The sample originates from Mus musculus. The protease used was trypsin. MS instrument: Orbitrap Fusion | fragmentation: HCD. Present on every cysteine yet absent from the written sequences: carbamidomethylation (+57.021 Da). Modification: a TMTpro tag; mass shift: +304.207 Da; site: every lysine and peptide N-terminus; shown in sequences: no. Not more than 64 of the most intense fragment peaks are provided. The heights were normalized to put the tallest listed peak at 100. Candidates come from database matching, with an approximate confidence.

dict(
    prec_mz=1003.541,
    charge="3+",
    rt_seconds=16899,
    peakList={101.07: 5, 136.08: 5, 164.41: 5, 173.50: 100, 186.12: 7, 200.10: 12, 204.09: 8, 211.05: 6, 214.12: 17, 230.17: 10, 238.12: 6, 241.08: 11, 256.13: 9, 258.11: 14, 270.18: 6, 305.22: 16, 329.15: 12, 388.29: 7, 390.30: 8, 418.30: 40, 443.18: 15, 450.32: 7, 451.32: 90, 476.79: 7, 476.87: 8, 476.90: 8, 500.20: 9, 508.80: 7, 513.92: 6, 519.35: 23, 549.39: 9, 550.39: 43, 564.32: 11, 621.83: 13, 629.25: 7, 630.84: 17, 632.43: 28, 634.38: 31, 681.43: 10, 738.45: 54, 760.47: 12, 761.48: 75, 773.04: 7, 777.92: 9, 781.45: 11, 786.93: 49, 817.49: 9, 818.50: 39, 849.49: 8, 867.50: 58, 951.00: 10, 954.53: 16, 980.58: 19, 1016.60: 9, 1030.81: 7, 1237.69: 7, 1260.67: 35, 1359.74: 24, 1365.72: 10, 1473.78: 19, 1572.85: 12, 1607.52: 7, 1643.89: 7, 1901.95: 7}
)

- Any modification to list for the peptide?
  None to report.

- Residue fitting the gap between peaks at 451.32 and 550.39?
  Gap of 99.07 observed, consistent with residue mass 99.07 for valine (V).

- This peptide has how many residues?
  22 residues in total.

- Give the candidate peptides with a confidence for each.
  ITLEGPTEDVNVAQEQIEGMVK
Confidence: near certain, 99%

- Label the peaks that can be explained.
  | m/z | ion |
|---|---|
| 101.07 | immonium Q |
| 186.12 | int. VN-CO |
| 200.10 | int. AQ |
| 214.12 | int. VN |
| 238.12 | int. GPT-H2O |
| 256.13 | int. GPT |
| 258.11 | int. QE |
| 305.22 | cleaved tag |
| 329.15 | int. DVN |
| 390.30 | a1 |
| 418.30 | b1 |
| 443.18 | int. PTED |
| 451.32 | y1 |
| 519.35 | b2 |
| 550.39 | y2 |
| 632.43 | b3 |
| 681.43 | y3 |
| 738.45 | y4 |
| 761.48 | b4 |
| 818.50 | b5 |
| 849.49 | y5-H2O |
| 867.50 | y5 |
| 980.58 | y6 |
| 1016.60 | b7 |
| 1237.69 | y8 |
| 1260.67 | b9 |
| 1359.74 | b10 |
| 1473.78 | b11 |
| 1572.85 | b12 |
| 1643.89 | b13 |

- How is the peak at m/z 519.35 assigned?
  You are looking at b2 at m/z 519.35, which corresponds to the first 2 residues (IT), charge 1+.

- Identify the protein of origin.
  Vigilin (Hdlbp, Q8VDJ3), residues 408 to 429.